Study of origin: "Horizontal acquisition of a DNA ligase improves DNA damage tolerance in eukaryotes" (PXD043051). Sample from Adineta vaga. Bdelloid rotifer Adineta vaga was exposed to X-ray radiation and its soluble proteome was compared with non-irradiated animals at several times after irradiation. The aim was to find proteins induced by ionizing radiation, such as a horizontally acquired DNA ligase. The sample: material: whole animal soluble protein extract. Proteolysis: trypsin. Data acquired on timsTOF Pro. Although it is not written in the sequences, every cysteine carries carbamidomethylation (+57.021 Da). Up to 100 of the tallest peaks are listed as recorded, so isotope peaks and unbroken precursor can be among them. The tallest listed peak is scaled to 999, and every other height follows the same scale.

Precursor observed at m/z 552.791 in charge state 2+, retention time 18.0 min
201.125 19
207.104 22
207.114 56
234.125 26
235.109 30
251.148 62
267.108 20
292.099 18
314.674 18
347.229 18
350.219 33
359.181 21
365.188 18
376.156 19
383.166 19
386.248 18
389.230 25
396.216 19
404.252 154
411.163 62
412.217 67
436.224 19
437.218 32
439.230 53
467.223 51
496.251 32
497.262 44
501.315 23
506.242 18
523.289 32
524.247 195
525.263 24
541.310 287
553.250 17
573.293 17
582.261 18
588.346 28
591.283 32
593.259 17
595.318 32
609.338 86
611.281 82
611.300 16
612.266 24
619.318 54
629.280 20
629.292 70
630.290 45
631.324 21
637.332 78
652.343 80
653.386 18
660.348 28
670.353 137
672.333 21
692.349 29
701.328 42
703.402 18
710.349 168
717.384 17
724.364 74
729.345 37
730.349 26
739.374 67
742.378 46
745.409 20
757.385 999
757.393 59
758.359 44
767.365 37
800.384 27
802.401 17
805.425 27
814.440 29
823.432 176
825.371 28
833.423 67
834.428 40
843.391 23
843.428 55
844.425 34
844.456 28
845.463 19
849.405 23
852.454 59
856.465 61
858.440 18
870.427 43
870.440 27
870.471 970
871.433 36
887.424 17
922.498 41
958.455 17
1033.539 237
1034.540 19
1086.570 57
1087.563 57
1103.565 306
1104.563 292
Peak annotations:
y3 +LSK: 347.229
y4 +G: 404.252
y5 +H: 541.310
y6 +E: 670.353
y7 +S: 757.385
y8 +L: 870.471
y9 +Y: 1033.539
b2 +AY: 235.109
b6: 701.328
b7 +G: 758.359
b8^2 +L: 436.224
b9 +S: 958.455
y4-H2O: 386.248
y6-H2O: 652.343
y7-H2O: 739.374
y8-H2O: 852.454
a2: 207.114
a7: 730.349
internal LS: 201.125
internal EH: 267.108
internal SEHG: 411.163
internal EHGL: 437.218
internal LSEH: 467.223
y9 iso1: 1034.540
Best candidate: AYLSEHGLSK
How sure: 99%
PTMs: none
Monoisotopic mass: 1103.5611 Da
Share of listed intensity explained: 49%
Cleavages seen: 9 of 9
Neutral mass: 1103.567 Da